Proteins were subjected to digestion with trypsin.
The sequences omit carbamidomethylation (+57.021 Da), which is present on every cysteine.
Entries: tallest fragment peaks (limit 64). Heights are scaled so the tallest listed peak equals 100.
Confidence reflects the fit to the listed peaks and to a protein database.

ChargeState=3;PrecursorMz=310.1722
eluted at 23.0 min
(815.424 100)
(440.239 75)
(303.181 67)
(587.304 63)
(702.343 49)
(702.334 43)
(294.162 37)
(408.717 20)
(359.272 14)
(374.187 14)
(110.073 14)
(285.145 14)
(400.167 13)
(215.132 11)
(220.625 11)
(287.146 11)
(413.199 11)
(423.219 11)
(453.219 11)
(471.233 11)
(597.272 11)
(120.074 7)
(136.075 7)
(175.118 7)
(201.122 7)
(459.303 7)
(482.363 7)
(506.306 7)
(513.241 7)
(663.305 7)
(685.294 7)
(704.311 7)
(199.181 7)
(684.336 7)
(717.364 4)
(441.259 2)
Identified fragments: 175.118 is y_1 +R, 303.181 is y_2 +Q, 440.239 is y_3 +H, 220.625 is y_3++, 587.304 is y_4 +F, 294.162 is y_4++, 702.334 is y_5 +D, 815.424 is y_6 +L, 423.219 is y_3-NH3, 684.336 is y_5-H2O, 685.294 is y_5-NH3, 199.181 is a_2, 400.167 is internal-DFH, 413.199 is internal-FHQ, 110.073 is imm H
Ranking: {"ILDFHQR": "99%"}
Modifications: none
Formula: C42H65N13O11
Calculated mass: 927.4926 Da
Bonds covered: 6 of 6
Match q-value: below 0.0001
Measured neutral mass: 927.495 Da
Order not fixed by the main ion series: none